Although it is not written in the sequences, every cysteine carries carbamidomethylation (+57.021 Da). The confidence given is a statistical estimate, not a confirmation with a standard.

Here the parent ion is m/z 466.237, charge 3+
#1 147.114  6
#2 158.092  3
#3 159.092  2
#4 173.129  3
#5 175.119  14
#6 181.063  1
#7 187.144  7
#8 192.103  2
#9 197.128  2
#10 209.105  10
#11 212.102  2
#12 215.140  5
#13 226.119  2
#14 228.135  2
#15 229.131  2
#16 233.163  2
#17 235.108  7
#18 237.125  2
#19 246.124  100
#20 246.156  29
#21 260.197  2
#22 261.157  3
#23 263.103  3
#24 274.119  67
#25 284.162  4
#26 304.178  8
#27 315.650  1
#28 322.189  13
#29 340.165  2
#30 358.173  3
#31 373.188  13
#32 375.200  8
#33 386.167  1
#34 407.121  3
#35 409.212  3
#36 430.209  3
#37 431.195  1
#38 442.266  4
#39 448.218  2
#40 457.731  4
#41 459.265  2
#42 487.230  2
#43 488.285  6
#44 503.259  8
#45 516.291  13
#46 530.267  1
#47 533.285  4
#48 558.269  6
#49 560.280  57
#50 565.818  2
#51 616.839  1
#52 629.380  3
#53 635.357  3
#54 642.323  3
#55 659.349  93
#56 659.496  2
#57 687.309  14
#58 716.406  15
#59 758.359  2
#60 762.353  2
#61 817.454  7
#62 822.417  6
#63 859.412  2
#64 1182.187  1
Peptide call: HALPNNDFINNK (very likely, 90%)
PTMs: none; Theoretical neutral mass: 1395.6895 Da; Intensity explained: 11%; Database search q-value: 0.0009; Observed mass: 1395.689 Da; Order taken from the database: H1-A2, P4-N5, N6-D7
Interpreted peaks: 147.114 -> y1 | 209.105 -> b2 | 261.157 -> y2 | 304.178 -> b3-H2O | 322.189 -> b3 | 358.173 -> y3-NH3 | 375.200 -> y3 | 488.285 -> y4 | 533.285 -> b5 | 635.357 -> y5 | 762.353 -> b7

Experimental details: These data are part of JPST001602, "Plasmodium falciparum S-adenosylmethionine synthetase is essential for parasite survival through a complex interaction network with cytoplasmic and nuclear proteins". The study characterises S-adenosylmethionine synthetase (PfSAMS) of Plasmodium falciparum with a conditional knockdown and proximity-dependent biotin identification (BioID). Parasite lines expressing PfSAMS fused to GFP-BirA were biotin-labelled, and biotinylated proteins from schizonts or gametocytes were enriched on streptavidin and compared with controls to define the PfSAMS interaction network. Sample conditions: organism: Plasmodium falciparum; strain: NF54; extract: streptavidin pull-down of biotinylated proteins; method: nanoLC-MS/MS Orbitrap Exploris 480 DDA positive mode. enzyme=trypsin. Dissociation method: HCD.